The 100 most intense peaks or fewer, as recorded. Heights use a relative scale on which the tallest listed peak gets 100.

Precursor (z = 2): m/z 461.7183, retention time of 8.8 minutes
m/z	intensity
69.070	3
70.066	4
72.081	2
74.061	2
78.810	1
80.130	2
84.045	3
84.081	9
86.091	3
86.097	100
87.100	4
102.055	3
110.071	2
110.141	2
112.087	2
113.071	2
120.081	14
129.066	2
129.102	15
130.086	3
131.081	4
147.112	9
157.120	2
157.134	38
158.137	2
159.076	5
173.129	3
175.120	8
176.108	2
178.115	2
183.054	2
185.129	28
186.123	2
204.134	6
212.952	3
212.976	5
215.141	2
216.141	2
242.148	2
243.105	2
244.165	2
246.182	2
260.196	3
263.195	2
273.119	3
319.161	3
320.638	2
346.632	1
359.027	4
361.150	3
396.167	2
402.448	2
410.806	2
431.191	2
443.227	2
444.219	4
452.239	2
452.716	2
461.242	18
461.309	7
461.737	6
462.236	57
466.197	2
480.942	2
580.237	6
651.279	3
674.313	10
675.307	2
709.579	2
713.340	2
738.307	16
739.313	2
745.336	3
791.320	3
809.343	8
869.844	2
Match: IASANM(ox)DGK (99%)
Calculated monoisotopic mass: 921.4226 Da; Precursor mass error: -0.6 ppm; Share of listed intensity explained: 57%; Protein's organism: Bos taurus; Measured neutral mass: 921.422 Da; Stretches of unproven order: none
Annotation:
ion	m/z
imm(K-NH3)	84.081
imm(L/I)	86.097
imm(L/I) 13C	87.100
y1-H2O	129.102
y1-NH3	130.086
internal AS-CO	131.081
y1	147.112
a2	157.134
a2 13C	158.137
internal AS	159.076
b2	185.129
y2-H2O	186.123
y2	204.134
a3	244.165
internal SAN	273.119
y3	319.161
y8-H2O^2+	396.167
precursor-H2O^2+	452.716
y4	466.197
y5	580.237
y6	651.279
y7-CH4SO	674.313
y7	738.307
y7 13C	739.313
y8	809.343

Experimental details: Species sampled: Bos taurus. Sample details: strain: German Holstein; material: kidney cortex and medulla; medium: total mixed ration, 15% crude protein. Proteins were cut into peptides with trypsin. Mass spectrometer: Q Exactive HF.